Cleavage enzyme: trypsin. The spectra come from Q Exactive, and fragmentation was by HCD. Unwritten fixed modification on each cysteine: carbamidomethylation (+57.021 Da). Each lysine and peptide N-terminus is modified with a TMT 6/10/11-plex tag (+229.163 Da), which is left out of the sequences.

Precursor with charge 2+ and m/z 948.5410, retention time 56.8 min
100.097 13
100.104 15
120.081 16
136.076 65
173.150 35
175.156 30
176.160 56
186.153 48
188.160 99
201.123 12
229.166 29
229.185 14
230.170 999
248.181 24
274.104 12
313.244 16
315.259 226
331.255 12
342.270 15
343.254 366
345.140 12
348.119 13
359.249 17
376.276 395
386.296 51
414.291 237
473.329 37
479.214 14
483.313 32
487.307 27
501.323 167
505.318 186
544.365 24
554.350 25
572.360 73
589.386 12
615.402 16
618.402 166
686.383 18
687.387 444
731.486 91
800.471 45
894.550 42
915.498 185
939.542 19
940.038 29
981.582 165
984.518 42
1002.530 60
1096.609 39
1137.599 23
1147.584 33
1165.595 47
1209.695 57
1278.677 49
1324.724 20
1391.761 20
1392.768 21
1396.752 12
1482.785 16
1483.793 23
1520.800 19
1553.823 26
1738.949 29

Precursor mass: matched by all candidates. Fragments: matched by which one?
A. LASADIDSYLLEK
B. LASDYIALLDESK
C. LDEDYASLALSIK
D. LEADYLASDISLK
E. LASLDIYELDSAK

Option A.

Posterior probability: 99%
Peaks accounted for:
mz,ion
230.17,cleaved tag
687.39,b5
376.28,y1
343.25,b1
414.29,b2
315.26,a1
505.32,y2
915.50,b7
501.32,b3
618.40,y3
981.58,y6
731.49,y4
572.36,b4
136.08,immonium Y
1002.53,b8
1209.70,y8
386.30,a2
1278.68,b10
1165.60,b9
800.47,b6
894.55,y5
984.52,b8-H2O
1096.61,y7
473.33,a3
1147.58,b9-H2O
483.31,b3-H2O
940.04,parent-H2O^2+i
487.31,y2-H2O
1553.82,y12
554.35,b4-H2O
544.37,a4
1137.60,a9
1483.79,y11+i
1392.77,b11+i
1391.76,b11
1324.72,y9
939.54,parent-H2O^2
1520.80,b12
359.25,y1-NH3
1482.79,y11
479.21,IDSY internal
345.14,ASAD internal
274.10,SAD internal